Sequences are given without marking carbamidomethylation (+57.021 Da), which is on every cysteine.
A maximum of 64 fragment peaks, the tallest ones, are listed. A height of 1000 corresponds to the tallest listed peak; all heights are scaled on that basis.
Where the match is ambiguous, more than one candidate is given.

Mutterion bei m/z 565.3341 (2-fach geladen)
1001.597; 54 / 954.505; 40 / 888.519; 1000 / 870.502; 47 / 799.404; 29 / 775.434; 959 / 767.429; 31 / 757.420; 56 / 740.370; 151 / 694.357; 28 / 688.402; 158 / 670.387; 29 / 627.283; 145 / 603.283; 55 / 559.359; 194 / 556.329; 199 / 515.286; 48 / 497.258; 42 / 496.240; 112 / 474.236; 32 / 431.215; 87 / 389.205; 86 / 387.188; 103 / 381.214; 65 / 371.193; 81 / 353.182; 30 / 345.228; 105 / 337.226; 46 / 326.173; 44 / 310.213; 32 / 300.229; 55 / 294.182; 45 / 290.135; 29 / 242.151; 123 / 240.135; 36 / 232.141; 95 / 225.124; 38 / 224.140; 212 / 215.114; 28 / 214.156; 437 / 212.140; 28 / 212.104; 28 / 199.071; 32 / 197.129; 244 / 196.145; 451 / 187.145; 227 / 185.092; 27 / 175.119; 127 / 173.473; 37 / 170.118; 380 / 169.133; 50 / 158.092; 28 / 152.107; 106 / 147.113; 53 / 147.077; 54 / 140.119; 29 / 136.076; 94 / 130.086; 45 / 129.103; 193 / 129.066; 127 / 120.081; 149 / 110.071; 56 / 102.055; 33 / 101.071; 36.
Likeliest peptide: QIISEK[hydroxyisobutyryl]LGR
P(correct): 0.90
Modifications: hydroxyisobutyrylation on K6
Molecular formula: C49H88N14O16
Calculated monoisotopic mass: 1128.6503 Da
Intensity explained: 53%
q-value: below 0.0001
Measured neutral mass: 1128.654 Da
Stretches of unproven order: none
Ions assigned: 101.07 = a(1); 102.06 = immonium E; 158.09 = y(1)-NH3; 175.12 = y(1); 214.16 = a(2); 215.11 = y(2)-NH3; 224.14 = b(2)-H2O; 225.12 = b(2)-NH3; 232.14 = y(2); 242.15 = b(2); 337.23 = b(3)-H2O; 345.23 = y(3); 431.22 = internal SEK[hydroxyisobutyryl]; 556.33 = precursor-H2O++; 559.36 = y(4); 670.39 = y(5)-H2O; 688.40 = y(5); 757.42 = y(6)-H2O; 767.43 = b(6)-H2O; 775.43 = y(6); 870.50 = y(7)-H2O; 888.52 = y(7); 1001.60 = y(8)

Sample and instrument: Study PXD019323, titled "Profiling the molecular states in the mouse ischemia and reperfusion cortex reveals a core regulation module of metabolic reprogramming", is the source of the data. The sample derives from Mus musculus. Digestion of the proteins employed trypsin. Instrument: Q Exactive Plus; fragmentation: HCD.